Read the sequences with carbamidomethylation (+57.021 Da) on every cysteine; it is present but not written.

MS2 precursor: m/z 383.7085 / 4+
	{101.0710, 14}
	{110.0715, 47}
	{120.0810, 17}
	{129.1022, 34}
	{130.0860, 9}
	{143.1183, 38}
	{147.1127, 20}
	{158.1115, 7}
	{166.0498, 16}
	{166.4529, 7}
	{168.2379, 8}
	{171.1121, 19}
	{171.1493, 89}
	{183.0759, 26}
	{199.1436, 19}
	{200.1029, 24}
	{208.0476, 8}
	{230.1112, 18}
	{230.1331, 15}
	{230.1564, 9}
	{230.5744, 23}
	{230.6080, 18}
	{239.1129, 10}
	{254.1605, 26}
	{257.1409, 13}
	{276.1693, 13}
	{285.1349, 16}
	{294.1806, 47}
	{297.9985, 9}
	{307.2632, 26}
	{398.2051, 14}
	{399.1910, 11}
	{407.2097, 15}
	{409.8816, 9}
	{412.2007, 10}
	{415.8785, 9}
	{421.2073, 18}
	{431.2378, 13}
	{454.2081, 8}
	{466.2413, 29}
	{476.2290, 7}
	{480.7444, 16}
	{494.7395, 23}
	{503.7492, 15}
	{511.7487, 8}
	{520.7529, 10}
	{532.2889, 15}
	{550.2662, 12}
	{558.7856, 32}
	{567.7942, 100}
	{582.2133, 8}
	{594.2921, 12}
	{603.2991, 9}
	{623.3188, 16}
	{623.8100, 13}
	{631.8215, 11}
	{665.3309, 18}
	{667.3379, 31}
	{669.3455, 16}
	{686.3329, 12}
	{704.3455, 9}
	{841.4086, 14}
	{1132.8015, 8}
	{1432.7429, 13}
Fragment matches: 147.1127 is y1, 294.1806 is y2, 431.2378 is y3, 532.2889 is y4, 669.3455 is y5, 567.7942 is y9++, 631.8215 is y10++, 667.3379 is y11++, 1432.7429 is y12, 199.1436 is b2, 129.1022 is y1-H2O, 130.0860 is y1-NH3, 276.1693 is y2-H2O, 558.7856 is y9-H2O++, 171.1493 is a2, 143.1183 is internal-VA-CO, 171.1121 is internal-VA, 200.1029 is internal-AQ, 239.1129 is internal-HT, 254.1605 is internal-PR, 257.1409 is internal-HF-CO, 285.1349 is internal-HF, 466.2413 is internal-PRPD, 603.2991 is internal-PRPDH, 704.3455 is internal-PRPDHT, 101.0710 is immonium Q, 110.0715 is immonium H, 120.0810 is immonium F
Rank 1: VVAQPRPDHTHFK
Probability: 99%
Formula: C69H106N22O18
Backbone bonds with an ion: 9 of 12
Precursor neutral mass: 1530.805 Da

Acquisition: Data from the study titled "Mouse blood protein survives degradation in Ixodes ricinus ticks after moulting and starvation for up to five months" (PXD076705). The specimen is from Ixodes ricinus. Recorded for this sample: material: whole tick protein extract (pooled ticks). The digest was prepared with trypsin. The fragmentation method was HCD, and the measurements were made on Q Exactive HF.